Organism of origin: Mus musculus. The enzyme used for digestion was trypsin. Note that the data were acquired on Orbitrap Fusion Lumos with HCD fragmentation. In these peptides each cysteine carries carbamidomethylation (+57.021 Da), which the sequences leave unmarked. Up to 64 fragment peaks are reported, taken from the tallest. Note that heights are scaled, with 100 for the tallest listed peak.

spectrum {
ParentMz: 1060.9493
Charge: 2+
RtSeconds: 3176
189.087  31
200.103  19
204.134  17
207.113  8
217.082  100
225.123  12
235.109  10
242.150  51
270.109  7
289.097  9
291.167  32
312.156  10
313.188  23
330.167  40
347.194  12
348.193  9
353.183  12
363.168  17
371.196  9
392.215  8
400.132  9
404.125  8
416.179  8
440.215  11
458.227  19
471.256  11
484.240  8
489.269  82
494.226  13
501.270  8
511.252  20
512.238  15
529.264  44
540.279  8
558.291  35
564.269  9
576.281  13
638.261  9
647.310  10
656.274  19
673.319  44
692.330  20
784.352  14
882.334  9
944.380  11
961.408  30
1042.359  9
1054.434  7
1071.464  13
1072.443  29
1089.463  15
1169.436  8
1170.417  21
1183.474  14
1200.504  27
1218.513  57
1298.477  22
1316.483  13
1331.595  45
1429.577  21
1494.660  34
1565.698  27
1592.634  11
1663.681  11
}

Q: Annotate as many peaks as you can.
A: 204.134 -> y(2) +GK; 291.167 -> y(3) +S; 392.215 -> y(4) +T; 489.269 -> y(5) +P; 656.274 -> y(6) +S[Phospho]; 1316.483 -> y(11); 1429.577 -> y(12) +I; 1592.634 -> y(13) +Y; 1663.681 -> y(14) +A; 217.082 -> b(2) +SE; 330.167 -> b(3) +L; 458.227 -> b(4) +Q; 529.264 -> b(5) +A; 692.330 -> b(6) +Y; 471.256 -> y(5)-H2O; 558.291 -> y(6)-H3PO4; 638.261 -> y(6)-H2O; 673.319 -> y(7)-H3PO4; 882.334 -> y(8)-NH3; 961.408 -> y(9)-H3PO4; 1042.359 -> y(9)-NH3; 1089.463 -> y(10)-H3PO4; 1169.436 -> y(10)-H2O; 1170.417 -> y(10)-NH3; 1218.513 -> y(11)-H3PO4; 1298.477 -> y(11)-H2O; 1331.595 -> y(12)-H3PO4; 1494.660 -> y(13)-H3PO4; 1565.698 -> y(14)-H3PO4; 312.156 -> b(3)-H2O; 440.215 -> b(4)-H2O; 511.252 -> b(5)-H2O; 512.238 -> b(5)-NH3; 189.087 -> a(2); 501.270 -> a(5); 200.103 -> internal-QA; 207.113 -> internal-AY-CO; 235.109 -> internal-AY; 242.150 -> internal-LQ; 289.097 -> internal-QC; 313.188 -> internal-LQA; 348.193 -> internal-AYI; 353.183 -> internal-ELQ-H2O; 363.168 -> internal-QAY; 371.196 -> internal-ELQ; 404.125 -> internal-CQD

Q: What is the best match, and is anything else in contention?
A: SELQAYIEQCQDS[Phospho]PTSGK (99%)

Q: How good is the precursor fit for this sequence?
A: The deviation from the calculated m/z of 1060.9457 is +3.4 ppm.